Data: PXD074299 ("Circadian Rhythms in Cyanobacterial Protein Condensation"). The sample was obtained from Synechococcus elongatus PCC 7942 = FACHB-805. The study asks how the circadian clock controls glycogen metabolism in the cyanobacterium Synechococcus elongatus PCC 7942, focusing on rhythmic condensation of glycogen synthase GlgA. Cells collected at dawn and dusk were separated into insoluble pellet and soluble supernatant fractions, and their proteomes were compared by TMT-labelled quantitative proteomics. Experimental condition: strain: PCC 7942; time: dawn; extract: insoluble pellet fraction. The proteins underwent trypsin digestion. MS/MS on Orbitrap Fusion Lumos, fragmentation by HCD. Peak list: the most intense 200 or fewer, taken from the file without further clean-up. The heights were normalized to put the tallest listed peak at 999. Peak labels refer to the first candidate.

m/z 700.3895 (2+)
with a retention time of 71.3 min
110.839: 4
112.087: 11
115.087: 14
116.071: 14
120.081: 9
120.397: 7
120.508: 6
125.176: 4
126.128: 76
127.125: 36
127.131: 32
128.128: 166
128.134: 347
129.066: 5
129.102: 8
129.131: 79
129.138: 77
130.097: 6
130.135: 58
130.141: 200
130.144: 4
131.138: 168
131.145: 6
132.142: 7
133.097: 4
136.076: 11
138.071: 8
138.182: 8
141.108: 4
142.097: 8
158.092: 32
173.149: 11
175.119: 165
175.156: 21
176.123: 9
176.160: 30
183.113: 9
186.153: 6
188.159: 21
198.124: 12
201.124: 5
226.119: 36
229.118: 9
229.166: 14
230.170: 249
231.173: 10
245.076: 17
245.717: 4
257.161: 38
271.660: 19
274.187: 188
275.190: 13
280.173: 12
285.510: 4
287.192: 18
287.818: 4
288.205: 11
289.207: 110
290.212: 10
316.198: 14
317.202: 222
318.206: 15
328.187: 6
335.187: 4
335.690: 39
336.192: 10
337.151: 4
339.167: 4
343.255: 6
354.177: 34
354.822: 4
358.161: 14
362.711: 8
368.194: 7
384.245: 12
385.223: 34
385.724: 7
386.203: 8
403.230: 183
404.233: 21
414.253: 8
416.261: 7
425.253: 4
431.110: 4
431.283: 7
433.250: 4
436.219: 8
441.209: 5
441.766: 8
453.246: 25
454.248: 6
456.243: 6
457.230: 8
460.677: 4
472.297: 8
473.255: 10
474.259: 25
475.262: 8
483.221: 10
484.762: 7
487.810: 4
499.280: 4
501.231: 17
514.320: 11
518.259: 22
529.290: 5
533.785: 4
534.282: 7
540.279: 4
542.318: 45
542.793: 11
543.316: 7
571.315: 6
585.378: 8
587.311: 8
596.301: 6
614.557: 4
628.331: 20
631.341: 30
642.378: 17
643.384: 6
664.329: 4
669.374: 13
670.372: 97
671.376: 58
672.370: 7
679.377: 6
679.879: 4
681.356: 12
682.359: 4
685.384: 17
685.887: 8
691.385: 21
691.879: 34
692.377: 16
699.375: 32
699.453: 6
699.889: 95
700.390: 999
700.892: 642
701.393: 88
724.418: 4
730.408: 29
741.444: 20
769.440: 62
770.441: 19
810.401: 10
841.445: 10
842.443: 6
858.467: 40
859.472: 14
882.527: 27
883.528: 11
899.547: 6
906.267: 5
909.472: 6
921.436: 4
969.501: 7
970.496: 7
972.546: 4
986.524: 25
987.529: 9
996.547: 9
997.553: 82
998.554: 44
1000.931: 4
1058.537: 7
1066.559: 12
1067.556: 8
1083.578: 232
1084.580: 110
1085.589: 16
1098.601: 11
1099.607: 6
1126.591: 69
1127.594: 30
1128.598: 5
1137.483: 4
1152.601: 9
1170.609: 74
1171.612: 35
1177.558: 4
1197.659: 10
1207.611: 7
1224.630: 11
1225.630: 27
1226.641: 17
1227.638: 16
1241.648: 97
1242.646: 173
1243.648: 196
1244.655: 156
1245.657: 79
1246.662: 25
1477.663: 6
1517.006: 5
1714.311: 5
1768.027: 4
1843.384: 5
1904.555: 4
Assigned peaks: 700.390 is precursor^2, 700.892 is precursor^2 iso1, 128.134 is reporter ion, 230.170 is intact tag, 1083.578 is y9, 317.202 is b1, 130.141 is reporter ion, 274.187 is y2, 403.230 is y3, 131.138 is reporter ion, 128.128 is reporter ion, 175.119 is y1, 289.207 is a1, 1084.580 is y9 iso1, 670.372 is b4, 701.393 is precursor^2 iso2, 997.553 is b7, 129.131 is reporter ion, 129.138 is reporter ion, 126.128 is reporter ion, 1126.591 is b8, 769.440 is b5, 130.135 is reporter ion, 671.376 is b4 iso1, 542.318 is b3, 998.554 is b7 iso1, 858.467 is y7, 257.161 is y2-NH3, 127.125 is reporter ion, 226.119 is PQ internal, 385.223 is y3-H2O, 354.177 is PQQ internal, 691.879 is precursor-NH3^2, 127.131 is reporter ion, 158.092 is y1-NH3, 1127.594 is b8 iso1, 631.341 is y5, 730.408 is y6, 882.527 is b6, 986.524 is y8, 453.246 is PQQV internal, 518.259 is y4, 404.233 is y3 iso1, 691.385 is precursor-H2O^2, 741.444 is a5, 770.441 is b5 iso1, 245.076 is DE internal, 501.231 is y4-NH3, 642.378 is a4, 1085.589 is y9 iso2, 692.377 is precursor-NH3^2 iso1, 318.206 is b1 iso1, 859.472 is y7 iso1, 358.161 is LDE internal, 275.190 is y2 iso1, 681.356 is PQQVLD internal, 1066.559 is y9-NH3, 198.124 is PQ-CO internal, 112.087 is imm R-NH3, 1098.601 is a8, 883.528 is b6 iso1, 514.320 is a3, 841.445 is y7-NH3, 290.212 is a1 iso1, 231.173 is intact tag iso1, 987.529 is y8 iso1, 229.118 is LD internal, 176.123 is y1 iso1, 1067.556 is y9-NH3 iso1, 457.230 is VLDE internal, 386.203 is y3-NH3, 414.253 is b2, 484.762 is y8-H2O^2, 672.370 is b4 iso2, 543.316 is b3 iso1, 132.142 is reporter ion iso1, 969.501 is y8-NH3, 970.496 is y8-NH3 iso1, 328.187 is VLD internal, 131.145 is reporter ion, 454.248 is PQQV internal iso1, 456.243 is QVLD internal, 1099.607 is a8 iso1, 643.384 is a4 iso1, 842.443 is y7-NH3 iso1, 201.124 is LD-CO internal, 1128.598 is b8 iso2, 682.359 is PQQVLD internal iso1, 130.144 is reporter ion, 533.785 is y9-NH3^2
Match: (tmt)-SPQQVLDEVR - almost certain
Mods: a TMT 6/10/11-plex tag on the N-terminus; Calculated monoisotopic mass: 1398.7670 Da; Matched intensity: 76%; Backbone bonds with an ion: 9 of 9; Source protein: Ribulose bisphosphate carboxylase small subunit (cbbS, Q31NB2); Position in protein: 67-76; Protein's organism: Synechococcus elongatus